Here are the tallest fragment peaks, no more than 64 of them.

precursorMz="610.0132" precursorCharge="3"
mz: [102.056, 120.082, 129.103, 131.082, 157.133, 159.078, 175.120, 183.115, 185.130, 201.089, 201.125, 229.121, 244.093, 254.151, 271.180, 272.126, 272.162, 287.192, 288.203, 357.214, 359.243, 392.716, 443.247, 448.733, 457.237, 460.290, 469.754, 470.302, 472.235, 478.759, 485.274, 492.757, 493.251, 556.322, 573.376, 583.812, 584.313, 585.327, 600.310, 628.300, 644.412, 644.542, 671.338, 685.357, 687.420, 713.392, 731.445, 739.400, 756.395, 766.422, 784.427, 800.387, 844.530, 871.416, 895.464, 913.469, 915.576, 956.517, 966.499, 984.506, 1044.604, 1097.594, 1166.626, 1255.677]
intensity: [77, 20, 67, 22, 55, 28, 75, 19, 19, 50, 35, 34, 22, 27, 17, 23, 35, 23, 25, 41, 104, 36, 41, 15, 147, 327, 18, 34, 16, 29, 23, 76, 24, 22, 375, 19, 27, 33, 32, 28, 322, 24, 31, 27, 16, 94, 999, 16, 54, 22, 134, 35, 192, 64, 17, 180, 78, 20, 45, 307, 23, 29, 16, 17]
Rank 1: IDKIDGAAEAISAITAIR, 0.99
Elemental formula: C79H138N22O27; Precursor error: +4.1 ppm; Explained intensity: 87%; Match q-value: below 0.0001; Observed mass: 1827.018 Da; Order not fixed by the main ion series: I1-D2, G6-A7
Marked peaks: y7 at 731.45 | y5 at 573.38 | y4 at 460.29 | y6 at 644.41 | b10 at 984.51 | y8 at 844.53 | b9 at 913.47 | b9^2 at 457.24 | b8 at 784.43 | y3 at 359.24 | b7 at 713.39 | y9 at 915.58 | E immonium at 102.06 | b10^2 at 492.76 | y1 at 175.12 | internal AI-CO at 157.13 | internal AE at 201.09 | b10-H2O at 966.50 | b3 at 357.21 | b8^2 at 392.72 | internal AIS at 272.16 | a2 at 201.13 | b4 at 470.30 | b2 at 229.12 | b5 at 585.33 | b11 at 1097.59 | internal SA at 159.08 | internal AIS-H2O at 254.15 | b12-H2O^2 isotope at 584.31 | y2 at 288.20 | y10 at 1044.60 | y5^2 at 287.19 | internal AAE at 272.13 | internal SA-CO at 131.08 | internal DGA at 244.09 | b8-H2O at 766.42 | a10 at 956.52 | b12-H2O^2 at 583.81 | internal AI at 185.13 | b9-H2O at 895.46 | y2-NH3 at 271.18 | b12-H2O at 1166.63

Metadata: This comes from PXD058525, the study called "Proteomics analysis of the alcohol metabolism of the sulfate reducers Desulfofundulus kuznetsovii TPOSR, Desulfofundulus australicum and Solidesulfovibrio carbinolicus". Recorded for this sample: material: cells; genotype: wild type; treatment: electron donor: methanol; dose: 20 mM; medium: sulfate basal medium with cobalt and vitamin B12; time: mid-exponential phase. The digest was prepared with trypsin. Fragmentation: HCD; instrument: Orbitrap Exploris 480.